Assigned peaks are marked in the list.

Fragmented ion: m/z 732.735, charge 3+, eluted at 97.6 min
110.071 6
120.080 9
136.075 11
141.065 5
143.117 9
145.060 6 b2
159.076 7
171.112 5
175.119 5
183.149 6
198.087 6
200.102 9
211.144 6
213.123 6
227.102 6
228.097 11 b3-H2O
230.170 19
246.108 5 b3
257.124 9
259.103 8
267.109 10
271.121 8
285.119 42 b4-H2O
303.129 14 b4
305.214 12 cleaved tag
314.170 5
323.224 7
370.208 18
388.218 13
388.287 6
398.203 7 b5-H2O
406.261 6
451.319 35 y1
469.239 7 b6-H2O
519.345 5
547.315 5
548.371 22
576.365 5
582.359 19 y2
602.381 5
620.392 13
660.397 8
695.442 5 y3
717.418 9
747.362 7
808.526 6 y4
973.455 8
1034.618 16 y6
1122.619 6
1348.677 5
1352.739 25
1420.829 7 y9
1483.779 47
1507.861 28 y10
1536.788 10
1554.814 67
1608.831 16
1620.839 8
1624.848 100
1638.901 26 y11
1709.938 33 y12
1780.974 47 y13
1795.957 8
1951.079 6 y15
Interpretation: SGTGIAAMSVMRPELIMK(tmtpro) 99%
Mods: a TMTpro tag on K18 | Theoretical neutral mass: 2195.1801 Da | Bonds covered: 13 of 17 | Protein: V-type proton ATPase 16 kDa proteolipid subunit c (Atp6v0c, P63082) | Position in protein: 37-54 | Protein's organism: Mus musculus | Neutral mass: 2195.183 Da | Stretches of unproven order: S1-G2, V10-R12, P13-E14

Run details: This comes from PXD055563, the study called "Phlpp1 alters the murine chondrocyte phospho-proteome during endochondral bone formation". The sample derives from Mus musculus. Sample details: material: chondrocytes; extract: total protein (unenriched); fraction: 10. Enzyme: trypsin. The mass spectrometer was Orbitrap Fusion Lumos.